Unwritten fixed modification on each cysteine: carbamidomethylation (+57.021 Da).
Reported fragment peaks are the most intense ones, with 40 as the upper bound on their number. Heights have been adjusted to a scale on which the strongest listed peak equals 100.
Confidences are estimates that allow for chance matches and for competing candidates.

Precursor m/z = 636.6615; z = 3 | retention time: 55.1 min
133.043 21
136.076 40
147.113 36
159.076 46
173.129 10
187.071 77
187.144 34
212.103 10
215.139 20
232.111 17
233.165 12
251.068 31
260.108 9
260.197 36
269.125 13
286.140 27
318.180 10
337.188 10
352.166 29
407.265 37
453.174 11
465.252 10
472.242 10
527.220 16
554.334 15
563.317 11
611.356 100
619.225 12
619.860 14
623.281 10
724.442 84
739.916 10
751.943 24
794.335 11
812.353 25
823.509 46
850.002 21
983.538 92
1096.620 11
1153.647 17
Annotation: y1 = 147.11 | y2 = 260.20 | y3 = 407.27 | y4 = 554.33 | y5 = 611.36 | y6 = 724.44 | y7 = 823.51 | y8 = 983.54 | y9 = 1096.62 | y10 = 1153.65 | b2 = 187.07 | b3 = 286.14 | b10 = 812.35 | b8-H2O = 623.28 | b10-H2O = 794.34 | a2 = 159.08 | PN internal = 212.10 | CV-CO internal = 232.11 | CV internal = 260.11 | GPN internal = 269.13 | LGF internal = 318.18 | GFF internal = 352.17 | LGFF internal = 465.25 | immonium C(cam) = 133.04
Call: DAVGSGGPNGLCVLGFFLK (confidence 99%)
Molecular formula: C86H134N22O25S
Calculated monoisotopic mass: 1906.9611 Da
Error: +0.8 ppm
Neutral mass: 1906.963 Da

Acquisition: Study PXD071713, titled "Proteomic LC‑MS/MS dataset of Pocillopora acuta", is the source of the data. Sample origin: Pocillopora acuta. The study asks which coral proteins change at the onset of metamorphosis, from swimming planula to the metamorphosis-committed settler (stage 4). Pools of larvae from distinct brooding Pocillopora acuta parent colonies were sampled at both stages to consider maternal carry-over effects. The sample: material: whole larvae (pool of 10); time: stage 4 settler. The proteins underwent trypsin digestion. Fragmentation was carried out by HCD, with Q Exactive HF as the instrument.